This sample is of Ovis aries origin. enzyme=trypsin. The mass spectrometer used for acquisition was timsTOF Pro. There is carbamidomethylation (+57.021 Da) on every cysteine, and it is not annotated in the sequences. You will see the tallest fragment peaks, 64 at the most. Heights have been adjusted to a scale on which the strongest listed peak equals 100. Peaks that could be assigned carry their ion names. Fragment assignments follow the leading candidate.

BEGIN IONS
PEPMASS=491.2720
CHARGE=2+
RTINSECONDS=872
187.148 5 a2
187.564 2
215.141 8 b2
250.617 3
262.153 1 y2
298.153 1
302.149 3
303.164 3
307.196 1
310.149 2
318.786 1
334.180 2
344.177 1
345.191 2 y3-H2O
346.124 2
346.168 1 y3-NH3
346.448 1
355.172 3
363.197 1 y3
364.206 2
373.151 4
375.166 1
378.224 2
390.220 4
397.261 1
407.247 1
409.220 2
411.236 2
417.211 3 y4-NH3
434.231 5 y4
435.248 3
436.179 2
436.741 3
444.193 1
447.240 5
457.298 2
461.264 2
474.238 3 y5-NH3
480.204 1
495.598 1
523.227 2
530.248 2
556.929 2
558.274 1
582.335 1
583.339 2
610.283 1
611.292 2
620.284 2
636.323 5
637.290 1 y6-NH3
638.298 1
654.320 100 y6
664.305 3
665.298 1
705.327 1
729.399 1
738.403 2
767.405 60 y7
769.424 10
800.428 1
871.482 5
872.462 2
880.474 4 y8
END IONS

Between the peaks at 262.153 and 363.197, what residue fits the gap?
The gap is 101.044, which matches threonine (T), residue mass 101.048.

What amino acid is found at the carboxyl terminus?
R (arginine).

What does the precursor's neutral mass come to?
The value is 980.529 Da, the product of (m/z − 1.00728) and 2.

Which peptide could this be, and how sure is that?
TLIYGATSR
Chance of being right: 99%
Runners-up: none found

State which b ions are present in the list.
b2.

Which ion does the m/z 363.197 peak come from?
That's y3 at m/z 363.197, in other words the last 3 residues (TSR), charge 1+.